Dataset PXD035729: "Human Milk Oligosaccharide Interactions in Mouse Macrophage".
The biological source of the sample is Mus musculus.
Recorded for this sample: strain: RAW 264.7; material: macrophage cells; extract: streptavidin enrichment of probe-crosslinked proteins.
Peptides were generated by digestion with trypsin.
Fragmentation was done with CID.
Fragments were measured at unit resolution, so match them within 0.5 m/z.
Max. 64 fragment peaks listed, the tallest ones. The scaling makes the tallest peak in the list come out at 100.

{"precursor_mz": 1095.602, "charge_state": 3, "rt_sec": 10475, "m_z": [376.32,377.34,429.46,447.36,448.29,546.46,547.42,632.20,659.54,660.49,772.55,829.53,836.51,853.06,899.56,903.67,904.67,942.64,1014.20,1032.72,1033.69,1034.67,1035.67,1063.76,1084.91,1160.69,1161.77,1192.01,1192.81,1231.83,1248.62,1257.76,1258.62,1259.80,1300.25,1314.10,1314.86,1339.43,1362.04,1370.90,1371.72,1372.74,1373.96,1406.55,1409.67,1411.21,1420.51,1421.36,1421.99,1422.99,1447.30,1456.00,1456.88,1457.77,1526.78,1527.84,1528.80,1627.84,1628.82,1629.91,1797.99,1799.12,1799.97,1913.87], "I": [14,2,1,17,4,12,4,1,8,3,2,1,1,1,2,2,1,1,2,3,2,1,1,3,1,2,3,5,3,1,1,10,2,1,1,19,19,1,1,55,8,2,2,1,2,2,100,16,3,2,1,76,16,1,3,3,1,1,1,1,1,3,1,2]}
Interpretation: [TMT6plex]-LQVEHPVTEC[Trioxidation]ITGLDLVQEMILVAK[TMT6plex]
How sure: leaning, 80%
Not ruled out: other (doubtful, 20%)
Measured neutral mass: 3283.784 Da
Peaks accounted for: b21 2+ = 1314.10 | y2 = 447.36 | y1 = 376.32 | y3 = 546.46 | y4 = 659.54 | b19 2+ = 1192.01 | y2 M+1 = 448.29 | y3 M+1 = 547.42 | y4 M+1 = 660.49 | b11 = 1526.78 | y8 = 1160.69 | y5 = 772.55 | y1 M+1 = 377.34 | b14 = 1797.99 | b12 = 1627.84 | b12 M+1 = 1628.82